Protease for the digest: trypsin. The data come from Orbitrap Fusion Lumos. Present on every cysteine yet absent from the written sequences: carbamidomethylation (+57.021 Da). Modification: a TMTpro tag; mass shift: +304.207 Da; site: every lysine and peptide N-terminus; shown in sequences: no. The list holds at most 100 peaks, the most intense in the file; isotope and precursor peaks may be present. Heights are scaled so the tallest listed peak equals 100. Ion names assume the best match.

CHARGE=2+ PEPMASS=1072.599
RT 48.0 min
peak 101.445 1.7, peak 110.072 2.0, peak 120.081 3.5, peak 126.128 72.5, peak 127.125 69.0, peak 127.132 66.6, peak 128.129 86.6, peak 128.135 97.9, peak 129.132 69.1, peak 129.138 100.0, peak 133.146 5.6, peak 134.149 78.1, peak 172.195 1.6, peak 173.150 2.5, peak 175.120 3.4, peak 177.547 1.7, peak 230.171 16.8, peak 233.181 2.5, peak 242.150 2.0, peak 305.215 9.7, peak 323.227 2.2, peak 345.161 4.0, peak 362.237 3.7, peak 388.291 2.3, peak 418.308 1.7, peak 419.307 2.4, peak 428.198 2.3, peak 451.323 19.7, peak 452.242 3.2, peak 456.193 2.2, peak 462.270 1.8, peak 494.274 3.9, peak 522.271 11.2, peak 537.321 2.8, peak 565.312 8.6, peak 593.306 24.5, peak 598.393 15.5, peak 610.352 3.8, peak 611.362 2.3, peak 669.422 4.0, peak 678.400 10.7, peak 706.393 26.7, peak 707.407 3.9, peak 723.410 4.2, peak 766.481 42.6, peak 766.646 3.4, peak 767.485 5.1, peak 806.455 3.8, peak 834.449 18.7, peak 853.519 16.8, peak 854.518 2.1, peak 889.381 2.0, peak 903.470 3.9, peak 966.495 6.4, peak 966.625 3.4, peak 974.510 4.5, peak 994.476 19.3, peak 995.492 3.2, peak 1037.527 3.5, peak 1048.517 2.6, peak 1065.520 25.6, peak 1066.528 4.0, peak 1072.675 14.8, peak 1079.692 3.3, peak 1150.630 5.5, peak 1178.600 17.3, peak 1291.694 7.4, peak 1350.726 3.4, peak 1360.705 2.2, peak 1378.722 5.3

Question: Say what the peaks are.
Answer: 451.323 y1 +K | 598.393 y2 +F | 669.422 y3 +A | 766.481 y4 +P | 853.519 y5 +S | 1079.692 y7 +IL | 362.237 b1 +G | 522.271 b2 +C | 593.306 b3 +A | 706.393 b4 +L | 834.449 b5 +Q | 994.476 b6 +C | 1065.520 b7 +A | 1178.600 b8 +I | 1291.694 b9 +L | 1378.722 b10 +S | 1360.705 b10-H2O | 494.274 a2 | 565.312 a3 | 678.400 a4 | 806.455 a5 | 1037.527 a7 | 1350.726 a10 | 242.150 int. LQ | 345.161 int. CAL | 120.081 imm(F) | 305.215 cleaved tag | 126.128 tag reporter | 127.125 tag reporter | 127.132 tag reporter | 128.129 tag reporter | 128.135 tag reporter | 129.132 tag reporter | 129.138 tag reporter | 133.146 tag reporter | 134.149 tag reporter | 767.485 y4+i | 854.518 y5+i | 1066.528 b7+i

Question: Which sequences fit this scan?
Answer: GCALQCAILSPAFK
ID confidence: 99%

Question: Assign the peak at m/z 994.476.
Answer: m/z 994.476: b6, the first 6 residues (GCALQC), charge 1+.

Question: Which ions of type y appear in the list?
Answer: y1, y2, y3, y4, y5 and y7.

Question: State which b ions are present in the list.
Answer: b1, b2, b3, b4, b5, b6, b7, b8, b9 and b10.